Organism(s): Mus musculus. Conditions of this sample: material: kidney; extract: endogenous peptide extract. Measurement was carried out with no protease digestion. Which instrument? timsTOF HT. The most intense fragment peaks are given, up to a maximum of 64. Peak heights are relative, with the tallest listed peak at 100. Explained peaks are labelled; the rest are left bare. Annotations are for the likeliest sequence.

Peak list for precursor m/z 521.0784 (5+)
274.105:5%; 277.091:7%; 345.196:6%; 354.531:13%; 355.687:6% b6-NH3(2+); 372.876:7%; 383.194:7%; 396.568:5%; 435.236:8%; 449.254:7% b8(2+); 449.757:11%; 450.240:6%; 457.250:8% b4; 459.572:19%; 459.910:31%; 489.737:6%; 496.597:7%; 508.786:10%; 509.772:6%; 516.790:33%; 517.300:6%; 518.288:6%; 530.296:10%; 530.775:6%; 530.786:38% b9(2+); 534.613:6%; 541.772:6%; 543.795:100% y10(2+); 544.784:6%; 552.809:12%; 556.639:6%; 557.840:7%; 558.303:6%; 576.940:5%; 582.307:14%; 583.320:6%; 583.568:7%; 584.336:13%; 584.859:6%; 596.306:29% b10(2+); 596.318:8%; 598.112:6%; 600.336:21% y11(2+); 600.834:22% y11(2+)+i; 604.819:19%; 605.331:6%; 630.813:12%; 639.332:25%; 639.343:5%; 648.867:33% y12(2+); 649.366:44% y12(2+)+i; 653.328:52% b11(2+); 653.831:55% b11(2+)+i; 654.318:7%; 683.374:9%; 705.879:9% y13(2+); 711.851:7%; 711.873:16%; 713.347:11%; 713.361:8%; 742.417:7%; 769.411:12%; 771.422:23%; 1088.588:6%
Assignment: GKRDNRVAYMNPIAMARSRGPIQ
Probability: 90%
Modifications: none
Monoisotopic mass: 2600.3540 Da
Precursor error: +0.6 ppm
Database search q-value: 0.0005
Source protein: Protein FAM133B (Fam133b, Q9CVI2)
Organism: Mus musculus
Precursor neutral mass: 2600.356 Da